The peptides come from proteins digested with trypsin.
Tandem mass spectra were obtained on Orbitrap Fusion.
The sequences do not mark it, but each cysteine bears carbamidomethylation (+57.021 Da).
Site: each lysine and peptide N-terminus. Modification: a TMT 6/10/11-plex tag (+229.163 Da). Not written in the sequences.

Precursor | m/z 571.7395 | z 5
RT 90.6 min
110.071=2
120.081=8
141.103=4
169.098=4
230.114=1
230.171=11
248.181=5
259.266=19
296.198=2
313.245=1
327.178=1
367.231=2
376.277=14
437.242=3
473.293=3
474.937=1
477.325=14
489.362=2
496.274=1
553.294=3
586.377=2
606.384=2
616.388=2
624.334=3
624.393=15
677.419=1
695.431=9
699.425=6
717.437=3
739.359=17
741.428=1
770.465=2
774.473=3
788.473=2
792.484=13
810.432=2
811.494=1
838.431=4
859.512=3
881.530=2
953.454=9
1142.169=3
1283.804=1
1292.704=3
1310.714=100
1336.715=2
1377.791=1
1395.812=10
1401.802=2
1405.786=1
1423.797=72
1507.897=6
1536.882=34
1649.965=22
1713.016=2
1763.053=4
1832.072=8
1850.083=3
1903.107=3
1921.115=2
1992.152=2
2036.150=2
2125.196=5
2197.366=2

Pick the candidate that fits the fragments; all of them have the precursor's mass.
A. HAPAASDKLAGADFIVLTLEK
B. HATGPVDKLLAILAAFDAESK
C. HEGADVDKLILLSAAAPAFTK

C, i.e. HEGADVDKLILLSAAAPAFTK. Totals of matched b and y ions: 2 for A, 2 for B and 20 for C.

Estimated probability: 99%
Peak labels: 110.071 -> imm H; 120.081 -> imm F; 141.103 -> int. AP-CO; 169.098 -> int. AP; 230.114 -> int. SAA; 230.171 -> cleaved tag; 367.231 -> b1; 376.277 -> y1; 473.293 -> int. DK; 477.325 -> y2; 496.274 -> b2; 553.294 -> b3; 586.377 -> int. DKL; 606.384 -> y3-H2O; 624.334 -> b4; 624.393 -> y3; 677.419 -> y4-H2O; 695.431 -> y4; 739.359 -> b5; 774.473 -> y5-H2O; 792.484 -> y5; 810.432 -> a6; 838.431 -> b6; 953.454 -> b7; 1292.704 -> b8-H2O; 1310.714 -> b8; 1395.812 -> a9; 1405.786 -> b9-H2O; 1423.797 -> b9; 1536.882 -> b10; 1649.965 -> b11; 1763.053 -> b12; 1832.072 -> b13-H2O; 1850.083 -> b13; 1903.107 -> b14-H2O; 1921.115 -> b14; 1992.152 -> b15